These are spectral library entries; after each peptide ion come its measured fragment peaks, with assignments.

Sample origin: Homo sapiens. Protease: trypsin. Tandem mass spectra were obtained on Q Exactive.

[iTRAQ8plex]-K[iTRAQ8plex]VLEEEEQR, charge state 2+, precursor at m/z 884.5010
(101.0879, 54)
(103.0881, 53)
(110.0715, 81)
(112.0875, 92) R-17 immonium
(139.0863, 155)
(141.0932, 224)
(141.1026, 83)
(143.1004, 362)
(145.1003, 305)
(145.1097, 186)
(147.1090, 267)
(149.1165, 127)
(157.0972, 68)
(157.1089, 48) y1-18
(158.0917, 132) y1-17
(159.1044, 90)
(160.0881, 192)
(161.1102, 134)
(162.0945, 220)
(163.0978, 267)
(163.1111, 181)
(165.1180, 57)
(171.0755, 102)
(175.1189, 523) y1
(188.1506, 57)
(201.1830, 1000)
(203.1835, 415)
(205.1902, 254)
(219.1930, 488)
(221.1940, 170)
(223.2004, 95)
(242.1134, 100)
(286.1506, 133) y2-17
(303.1768, 695) y2
(304.2242, 56)
(305.2090, 241)
(362.2306, 347)
(369.2563, 59)
(388.2828, 64)
(404.2775, 89)
(421.2666, 127)
(431.2504, 138)
(432.2150, 159) y3
(449.2629, 194)
(451.3199, 95)
(475.3344, 50)
(492.3045, 118)
(502.2902, 80)
(519.3237, 120)
(520.3006, 200)
(527.2578, 59)
(535.3292, 53)
(537.3373, 92)
(544.2868, 155)
(561.2618, 232) y4
(577.3202, 258)
(604.3848, 59) b5^2
(668.8987, 88) b6^2
(690.3041, 199) y5
(691.3169, 69)
(709.5101, 54) a1
(723.3987, 57)
(723.8918, 73)
(733.4199, 53) b7^2
(737.5079, 364) b1
(749.3823, 63)
(773.4039, 56)
(774.4000, 154)
(774.9142, 106)
(775.4118, 298)
(780.9626, 103)
(819.3409, 98) y6
(836.5743, 131) b2
(875.9899, 46) precursor-17^2
(932.4351, 237) y7
(942.4222, 60)
(949.6606, 79) b3
(1031.5026, 404) y8
(1041.4838, 115)
(1078.7031, 65) b4
(1091.5250, 91)
(1188.5905, 126)
(1189.5934, 165)
(1243.6050, 54)
(1244.5959, 60)
(1245.6086, 191)
(1246.6069, 219)
(1317.6622, 109)
(1404.6953, 96)
(1445.7664, 53)
(1446.7664, 79)
(1460.6881, 155)
(1461.7073, 377)
(1463.7983, 823)
(1546.7388, 56)
(1547.7443, 73)
(1549.8197, 97)
(1605.8356, 67)
(1621.8799, 109)
(1623.8582, 100)
Posterior probability: 99%